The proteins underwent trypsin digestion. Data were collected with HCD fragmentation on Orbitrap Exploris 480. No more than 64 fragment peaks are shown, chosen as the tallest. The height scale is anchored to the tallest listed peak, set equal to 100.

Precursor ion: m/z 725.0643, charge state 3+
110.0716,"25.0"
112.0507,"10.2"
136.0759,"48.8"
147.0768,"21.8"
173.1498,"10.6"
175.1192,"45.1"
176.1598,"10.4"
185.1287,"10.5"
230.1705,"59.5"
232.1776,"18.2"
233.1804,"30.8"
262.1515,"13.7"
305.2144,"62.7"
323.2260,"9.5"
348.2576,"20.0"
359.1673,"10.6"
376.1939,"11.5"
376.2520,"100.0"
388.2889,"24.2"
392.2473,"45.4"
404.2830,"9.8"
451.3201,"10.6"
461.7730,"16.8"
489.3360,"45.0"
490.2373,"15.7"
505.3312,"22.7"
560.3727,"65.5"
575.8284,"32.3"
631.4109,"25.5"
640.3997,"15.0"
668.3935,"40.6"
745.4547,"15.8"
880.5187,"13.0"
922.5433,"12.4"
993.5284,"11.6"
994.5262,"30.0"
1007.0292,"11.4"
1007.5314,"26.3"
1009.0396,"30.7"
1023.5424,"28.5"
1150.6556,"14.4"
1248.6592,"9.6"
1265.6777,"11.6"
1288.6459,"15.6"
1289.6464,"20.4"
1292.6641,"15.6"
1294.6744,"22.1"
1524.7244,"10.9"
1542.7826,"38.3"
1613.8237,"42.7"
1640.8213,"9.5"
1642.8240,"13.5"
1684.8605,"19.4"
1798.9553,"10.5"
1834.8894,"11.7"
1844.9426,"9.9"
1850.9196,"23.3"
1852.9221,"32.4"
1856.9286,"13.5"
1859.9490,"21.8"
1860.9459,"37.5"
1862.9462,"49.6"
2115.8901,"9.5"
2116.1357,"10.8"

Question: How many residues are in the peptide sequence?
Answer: Peptide length = 15 residues.

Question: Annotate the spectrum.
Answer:
136.0759 → immonium Y
175.1192 → y(1)
185.1287 → LA internal
262.1515 → y(2)
305.2144 → tag ion
348.2576 → a(1)
359.1673 → y(3)-NH3
376.1939 → y(3)
376.2520 → b(1)
461.7730 → y(5)++
489.3360 → b(2)
490.2373 → y(4)
560.3727 → b(3)
575.8284 → y(7)++
631.4109 → b(4)
745.4547 → b(6)
922.5433 → y(5)
1023.5424 → b(8)
1150.6556 → y(7)
1248.6592 → y(8)-NH3
1265.6777 → y(8)
1542.7826 → y(11)
1613.8237 → y(12)
1684.8605 → y(13)

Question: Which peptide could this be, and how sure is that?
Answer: [+304.2071]-ALAAGGYDVEK[+304.2071]NNSR 99%

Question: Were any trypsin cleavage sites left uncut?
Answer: The missed-cleavage count is 1, with no cut after K11.